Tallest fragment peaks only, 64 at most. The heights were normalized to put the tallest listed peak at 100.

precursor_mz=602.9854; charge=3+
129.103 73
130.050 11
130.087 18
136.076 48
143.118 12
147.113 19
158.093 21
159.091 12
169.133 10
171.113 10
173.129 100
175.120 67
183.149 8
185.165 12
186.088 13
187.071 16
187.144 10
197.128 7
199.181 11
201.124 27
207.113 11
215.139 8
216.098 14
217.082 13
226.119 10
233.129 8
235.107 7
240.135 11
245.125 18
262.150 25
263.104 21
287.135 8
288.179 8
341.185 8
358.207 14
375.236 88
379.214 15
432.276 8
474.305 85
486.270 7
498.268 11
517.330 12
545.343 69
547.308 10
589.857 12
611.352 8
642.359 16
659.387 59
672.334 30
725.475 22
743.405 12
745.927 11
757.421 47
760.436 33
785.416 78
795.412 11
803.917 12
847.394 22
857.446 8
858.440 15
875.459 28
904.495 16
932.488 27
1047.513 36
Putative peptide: SLEREGLFDTNAVLSR (99%)
Mods: none; Molecular formula: C77H127N23O27; Precursor error: +4.0 ppm; Explained intensity: 71%; From protein: histidine kinase (NITMOv2_0569, A0A0K2G7U8); Observed mass: 1805.934 Da
Peaks accounted for:
* 173.13 = a2
* 375.24 = y3
* 474.31 = y4
* 785.42 = b7
* 545.34 = y5
* 175.12 = y1
* 659.39 = y6
* 757.42 = a7
* 1047.51 = b9
* 760.44 = y7
* 672.33 = b6
* 875.46 = y8
* 201.12 = b2
* 932.49 = b8
* 262.15 = y2
* 158.09 = y1-NH3
* 263.10 = int(FD)
* 245.13 = y2-NH3
* 642.36 = y6-NH3
* 187.07 = int(EG)
* 904.50 = a8
* 858.44 = y8-NH3
* 216.10 = int(TN)
* 358.21 = y3-NH3
* 186.09 = int(NA)
* 217.08 = int(DT)
* 743.41 = y7-NH3
* 803.92 = y14^2
* 143.12 = int(GL-CO)
* 795.41 = y14-NH3^2
* 171.11 = int(GL)
* 857.45 = y8-H2O
* 287.14 = int(TNA)
* 235.11 = int(FD-CO)
* 486.27 = b4

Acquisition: The sample derives from Nitrospira moscoviensis. Soluble proteins: bead/sonication lysis, TCA precipitation, urea, DTT/IAM, trypsin, high pH RP fractionation (8 fractions). Membranes: French press, ultracentrifugation, DDM solubilisation, LysC/trypsin/chymotrypsin digests, Oasis HLB. Nano-LC DDA on Q Exactive Plus, duplicate injections. Digest: trypsin.